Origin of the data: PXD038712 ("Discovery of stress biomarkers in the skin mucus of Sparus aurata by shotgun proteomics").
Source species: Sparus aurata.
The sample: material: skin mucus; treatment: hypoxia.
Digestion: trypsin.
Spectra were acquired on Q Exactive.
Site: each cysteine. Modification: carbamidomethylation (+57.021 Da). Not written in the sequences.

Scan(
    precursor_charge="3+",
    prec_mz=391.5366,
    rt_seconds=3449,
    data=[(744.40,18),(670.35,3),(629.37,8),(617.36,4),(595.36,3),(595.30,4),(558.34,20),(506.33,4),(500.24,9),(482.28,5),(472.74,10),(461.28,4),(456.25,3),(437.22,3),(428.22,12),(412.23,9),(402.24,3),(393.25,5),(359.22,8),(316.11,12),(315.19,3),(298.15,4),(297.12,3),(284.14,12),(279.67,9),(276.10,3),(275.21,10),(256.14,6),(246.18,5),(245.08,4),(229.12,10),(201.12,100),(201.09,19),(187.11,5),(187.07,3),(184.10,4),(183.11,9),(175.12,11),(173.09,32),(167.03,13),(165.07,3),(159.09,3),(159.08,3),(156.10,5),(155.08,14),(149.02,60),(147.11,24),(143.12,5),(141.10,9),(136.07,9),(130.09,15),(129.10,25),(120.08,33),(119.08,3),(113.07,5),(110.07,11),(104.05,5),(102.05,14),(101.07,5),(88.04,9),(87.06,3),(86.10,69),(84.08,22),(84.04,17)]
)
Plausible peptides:
  DLAEDAPWKK, 99%
Mods: none | Chemical formula: C53H81N13O17 | Calculated monoisotopic mass: 1171.5873 Da | Error: +0.5 ppm | Cleavages seen: 8 of 9 | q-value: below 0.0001 | Precursor neutral mass: 1171.588 Da
Annotated peaks:
84.04 immonium E-H2O
84.08 immonium K-NH3
86.10 immonium L/I
88.04 a_1
102.05 immonium E
129.10 y_1-H2O
130.09 y_1-NH3
147.11 y_1
159.08 int. DA-CO
159.09 immonium W
173.09 int. AE-CO
187.07 int. DA
201.09 int. AE
201.12 a_2
229.12 b_2
245.08 int. ED
256.14 int. PW-CO
275.21 y_2
279.67 y_4(2+)
284.14 int. PW
315.19 y_5(2+)
316.11 int. AED
412.23 int. PWK
428.22 y_7-H2O(2+)
437.22 y_7(2+)
461.28 y_3
472.74 y_8(2+)
558.34 y_4
629.37 y_5
744.40 y_6